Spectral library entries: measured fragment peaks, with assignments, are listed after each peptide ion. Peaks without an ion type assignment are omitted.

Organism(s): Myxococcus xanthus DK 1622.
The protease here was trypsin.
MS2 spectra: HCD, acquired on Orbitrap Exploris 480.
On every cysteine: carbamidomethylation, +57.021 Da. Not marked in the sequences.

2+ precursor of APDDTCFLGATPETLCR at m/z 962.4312
775.381	57	y6
876.414	31	y7
947.459	21	y8
1004.484	100	y9
1117.571	52	y10
1264.657	31	y11
1424.677	20	y12
1525.723	12	y13
Confidence: 99%

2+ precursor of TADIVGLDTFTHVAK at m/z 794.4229
270.109	3	b3-H2O
288.119	100	b3
300.156	4	int. ADI
317.219	4	y3
328.189	3	int. DIV
373.208	31	a4
383.193	4	b4-H2O
385.209	3	int. DIVG
387.188	9	int. GLDT
401.203	37	b4
454.275	10	y4
472.277	7	a5
482.263	5	b5-H2O
500.272	10	b5
539.282	4	b6-H2O
555.325	6	y5
557.293	5	b6
594.325	6	y11++
708.377	4	y13++
803.441	12	y7
918.466	25	y8
1031.555	12	y9
1070.562	4	y10-H2O
1088.575	87	y10
1187.642	46	y11
1300.727	4	y12
1370.691	3	b13
1415.755	5	y13
Confidence: 99%